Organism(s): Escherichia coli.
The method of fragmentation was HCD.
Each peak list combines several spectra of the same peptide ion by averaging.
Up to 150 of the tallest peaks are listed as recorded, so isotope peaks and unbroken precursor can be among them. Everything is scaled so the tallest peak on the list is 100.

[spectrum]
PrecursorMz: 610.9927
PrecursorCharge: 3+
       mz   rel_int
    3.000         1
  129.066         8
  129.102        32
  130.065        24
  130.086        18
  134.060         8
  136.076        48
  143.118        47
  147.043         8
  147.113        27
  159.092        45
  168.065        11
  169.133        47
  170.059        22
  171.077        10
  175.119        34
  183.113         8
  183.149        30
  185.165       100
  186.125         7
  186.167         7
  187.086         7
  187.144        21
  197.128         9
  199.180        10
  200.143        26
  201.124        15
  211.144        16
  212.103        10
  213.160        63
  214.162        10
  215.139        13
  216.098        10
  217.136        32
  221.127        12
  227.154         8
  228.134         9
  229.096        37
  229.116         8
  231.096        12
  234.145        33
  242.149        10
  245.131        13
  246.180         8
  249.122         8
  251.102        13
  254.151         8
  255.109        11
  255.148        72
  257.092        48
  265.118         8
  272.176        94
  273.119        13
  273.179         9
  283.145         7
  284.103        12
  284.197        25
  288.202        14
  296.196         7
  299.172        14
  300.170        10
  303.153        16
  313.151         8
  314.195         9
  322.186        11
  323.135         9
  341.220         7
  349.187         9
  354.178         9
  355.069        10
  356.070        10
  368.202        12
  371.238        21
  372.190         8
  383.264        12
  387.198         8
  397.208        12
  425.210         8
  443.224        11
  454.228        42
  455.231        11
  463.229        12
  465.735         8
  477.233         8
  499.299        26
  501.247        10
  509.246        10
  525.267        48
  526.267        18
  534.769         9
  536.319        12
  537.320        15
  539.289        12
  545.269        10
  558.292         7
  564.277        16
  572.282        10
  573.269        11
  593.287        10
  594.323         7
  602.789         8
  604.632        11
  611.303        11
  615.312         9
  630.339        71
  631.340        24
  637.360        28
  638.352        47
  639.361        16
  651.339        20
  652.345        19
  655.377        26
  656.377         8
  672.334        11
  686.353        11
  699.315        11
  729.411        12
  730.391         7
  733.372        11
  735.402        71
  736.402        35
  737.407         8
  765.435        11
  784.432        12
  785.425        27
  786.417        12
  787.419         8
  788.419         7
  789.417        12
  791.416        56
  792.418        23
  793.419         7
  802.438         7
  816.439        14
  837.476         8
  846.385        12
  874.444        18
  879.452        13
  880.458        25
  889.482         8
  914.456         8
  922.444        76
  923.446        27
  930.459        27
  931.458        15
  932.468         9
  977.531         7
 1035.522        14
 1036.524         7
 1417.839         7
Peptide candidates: {"LVAVGNTFVY[Dioxidation]PIAGYSK": "99%"}
Calculated monoisotopic mass: 1829.9564 Da
Explained intensity: 35%
Bonds covered: 13 of 16
Taxon: Escherichia coli
Order taken from the database: L1-V2, G5-T7
Fragment ions:
mz,ion
147.113,y1
234.145,y2
397.208,y3
454.228,y4
525.267,y5
638.352,y6
735.402,y7
368.202,y7++
930.459,y8
465.735,y8++
213.160,b2
284.197,b3
383.264,b4
655.377,b7
802.438,b8
129.102,y1-H2O
130.086,y1-NH3
536.319,b6-H2O
637.360,b7-H2O
784.432,b8-H2O
785.425,b8-NH3
185.165,a2
228.134,int(AVG)
242.149,int(IAG)
255.109,int(GNT-H2O)
273.119,int(GNT)
372.190,int(VGNT)
477.233,int(Y[Dioxidation]PIA)
136.076,Y immonium
186.167,a2 iso1
214.162,b2 iso1
455.231,y4 iso1
526.267,y5 iso1
639.361,y6 iso1
656.377,b7 iso1
736.402,y7 iso1
737.407,y7 iso2
786.417,b8-NH3 iso1
787.419,b8-NH3 iso2
788.419,b8-NH3 iso3
931.458,y8 iso1
932.468,y8 iso2